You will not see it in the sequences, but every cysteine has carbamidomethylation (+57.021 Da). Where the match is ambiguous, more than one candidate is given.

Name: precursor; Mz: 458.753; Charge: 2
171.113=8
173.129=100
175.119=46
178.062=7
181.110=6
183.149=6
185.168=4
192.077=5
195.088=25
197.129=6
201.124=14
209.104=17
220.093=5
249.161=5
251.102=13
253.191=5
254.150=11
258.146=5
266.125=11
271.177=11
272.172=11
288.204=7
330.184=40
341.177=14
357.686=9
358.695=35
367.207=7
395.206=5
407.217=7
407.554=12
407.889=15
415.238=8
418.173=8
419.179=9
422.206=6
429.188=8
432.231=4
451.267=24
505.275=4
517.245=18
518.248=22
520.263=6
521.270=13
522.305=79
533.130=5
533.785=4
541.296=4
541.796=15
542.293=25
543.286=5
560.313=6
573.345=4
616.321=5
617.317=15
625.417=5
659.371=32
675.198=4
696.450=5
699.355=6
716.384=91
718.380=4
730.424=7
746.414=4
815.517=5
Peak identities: 173.129 is a2, 716.384 is y6, 522.305 is y4, 175.119 is y1, 330.184 is y5++, 358.695 is y6++, 659.371 is y5, 195.088 is int. GH, 451.267 is y3, 209.104 is int. HA, 201.124 is b2, 266.125 is int. GHA, 271.177 is y2-NH3, 171.113 is int. LG, 415.238 is y7++, 429.188 is int. GHAY, 367.207 is a4, 288.204 is y2, 181.110 is int. HA-CO, 699.355 is y6-NH3, 395.206 is b4, 258.146 is b3, 505.275 is y4-NH3
Interpretation: SLGHAYIR (confident, 99%)
Modified residues: none
Share of listed intensity explained: 63%
Source protein: Palmitoyl-protein thioesterase ABHD10, mitochondrial (M1EFD7)
Measured neutral mass: 915.491 Da

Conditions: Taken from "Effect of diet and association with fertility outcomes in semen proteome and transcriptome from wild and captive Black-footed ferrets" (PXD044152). The sample originates from Mustela nigripes. The sample: material: semen (pooled by diet group); method: C18 nanoLC 60 min, Orbitrap Exploris 480, data-dependent acquisition. The digesting enzyme was trypsin.